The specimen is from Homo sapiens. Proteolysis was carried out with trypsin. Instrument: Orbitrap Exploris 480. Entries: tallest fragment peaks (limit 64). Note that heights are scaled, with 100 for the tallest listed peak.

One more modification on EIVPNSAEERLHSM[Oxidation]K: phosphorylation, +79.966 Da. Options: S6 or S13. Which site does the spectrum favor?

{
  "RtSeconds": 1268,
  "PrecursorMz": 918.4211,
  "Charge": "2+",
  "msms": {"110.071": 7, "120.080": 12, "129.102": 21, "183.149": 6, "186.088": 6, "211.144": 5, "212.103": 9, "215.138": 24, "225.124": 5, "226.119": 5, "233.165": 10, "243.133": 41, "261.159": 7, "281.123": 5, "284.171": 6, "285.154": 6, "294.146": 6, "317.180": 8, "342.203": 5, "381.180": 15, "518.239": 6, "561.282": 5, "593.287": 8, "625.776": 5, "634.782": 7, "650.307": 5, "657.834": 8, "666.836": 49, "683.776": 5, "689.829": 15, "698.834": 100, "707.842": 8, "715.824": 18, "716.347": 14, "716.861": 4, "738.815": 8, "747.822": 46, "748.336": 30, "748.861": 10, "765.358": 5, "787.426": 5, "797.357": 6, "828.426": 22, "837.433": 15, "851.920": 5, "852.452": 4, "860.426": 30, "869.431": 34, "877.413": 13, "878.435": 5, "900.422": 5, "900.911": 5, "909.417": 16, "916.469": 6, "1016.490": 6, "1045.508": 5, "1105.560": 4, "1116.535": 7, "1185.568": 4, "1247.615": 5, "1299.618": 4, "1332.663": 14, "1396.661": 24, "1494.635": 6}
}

Ion(s) y3 at 381.180, y7 at 916.469 and y9 at 1116.535: match for S6, no match for S13. The site is S6, and the peptide is written EIVPNS[Phospho]AEERLHSM[Oxidation]K.

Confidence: confident
What each peak is: 698.834 = y12-98^2+, 747.822 = y12^2+, 243.133 = b2, 869.431 = precursor-98^2+, 1396.661 = y12-98, 215.138 = a2, 129.102 = y1-18, 715.824 = y12-64^2+, 909.417 = precursor-18^2+, 381.180 = y3, 212.103 = int(PN), 738.815 = y12-18^2+, 593.287 = y10-98^2+, 317.180 = y3-64, 1116.535 = y9, 110.071 = H immonium, 1494.635 = y12, 797.357 = y13^2+, 916.469 = y7, 518.239 = y4, 294.146 = y2, 650.307 = y11-98^2+, 787.426 = y6, 225.124 = b2-18, 342.203 = b3, 1045.508 = y8, 765.358 = y13-64^2+, 1185.568 = y10-98, 1299.618 = y11-98